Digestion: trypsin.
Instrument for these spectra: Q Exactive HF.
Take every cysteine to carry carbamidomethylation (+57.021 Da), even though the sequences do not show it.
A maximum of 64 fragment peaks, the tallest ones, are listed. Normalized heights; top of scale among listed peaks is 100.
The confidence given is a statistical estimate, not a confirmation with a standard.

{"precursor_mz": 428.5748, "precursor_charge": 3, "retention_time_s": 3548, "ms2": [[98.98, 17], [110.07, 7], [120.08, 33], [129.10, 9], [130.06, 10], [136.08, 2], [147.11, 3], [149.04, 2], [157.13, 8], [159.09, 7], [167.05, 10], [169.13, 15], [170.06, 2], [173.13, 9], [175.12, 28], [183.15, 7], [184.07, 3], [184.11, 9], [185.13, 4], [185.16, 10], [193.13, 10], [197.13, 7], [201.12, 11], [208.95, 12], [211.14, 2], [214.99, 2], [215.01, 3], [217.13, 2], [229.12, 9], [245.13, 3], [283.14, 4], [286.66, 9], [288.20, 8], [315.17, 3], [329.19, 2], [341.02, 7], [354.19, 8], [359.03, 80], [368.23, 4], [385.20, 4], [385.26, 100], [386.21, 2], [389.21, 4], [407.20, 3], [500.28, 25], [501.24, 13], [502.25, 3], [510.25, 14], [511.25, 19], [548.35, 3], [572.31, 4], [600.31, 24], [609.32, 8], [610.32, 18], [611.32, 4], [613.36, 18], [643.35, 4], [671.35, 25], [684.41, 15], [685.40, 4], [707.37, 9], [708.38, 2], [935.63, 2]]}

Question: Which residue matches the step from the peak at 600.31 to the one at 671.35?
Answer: The distance between the peaks is 71.04, which fits the residue mass of alanine (A), 71.04.

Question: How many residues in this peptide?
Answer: 11 residues.

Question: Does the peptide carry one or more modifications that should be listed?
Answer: Yes. To report: deamidation on N8.

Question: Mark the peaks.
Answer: {"159.09": "immonium W", "175.12": "y_1", "193.13": "y_3++", "288.20": "y_2", "315.17": "b_3", "368.23": "y_3-NH3", "385.26": "y_3", "500.28": "y_4", "600.31": "b_5", "613.36": "y_5", "643.35": "a_6", "671.35": "b_6", "684.41": "y_6"}

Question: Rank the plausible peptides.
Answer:
1. KGEWVALN[Deamidated]PLR (confident, 99%)